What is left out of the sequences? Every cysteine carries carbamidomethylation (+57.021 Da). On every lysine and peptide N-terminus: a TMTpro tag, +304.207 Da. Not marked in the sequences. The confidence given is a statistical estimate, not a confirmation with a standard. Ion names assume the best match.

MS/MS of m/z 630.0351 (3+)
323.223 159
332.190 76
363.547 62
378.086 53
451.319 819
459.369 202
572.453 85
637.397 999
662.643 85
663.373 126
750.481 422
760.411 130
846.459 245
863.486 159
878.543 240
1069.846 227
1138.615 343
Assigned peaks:
m/z 451.319: y1
m/z 637.397: y2
m/z 750.481: y3
m/z 878.543: y4
m/z 663.373: b3
m/z 332.190: b3^2
m/z 863.486: b5
m/z 1138.615: b7
m/z 846.459: b5-NH3
Candidate peptides:
1. RSDSLFQLWK: 0.99
Modifications: only the fixed ones; Elemental formula: C75[13C]14H140N18[15N]4O22; Mass error: -1.5 ppm; Matched intensity: 77%; From protein: Pleckstrin homology-like domain family A member 2 (PHLDA2, Q53GA4); Location: 16-25; Species: Homo sapiens

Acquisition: Biological source: Homo sapiens. Experimental condition: run type: fraction series; extract: whole proteome (no phospho-enrichment); tmt channels: vehicle (DMSO) or ALK inhibitor (AL1), monoculture or coculture with fibroblasts, 4 replicates each; fraction: 05. Digestion of the proteins employed trypsin. The peptides were measured on Q Exactive.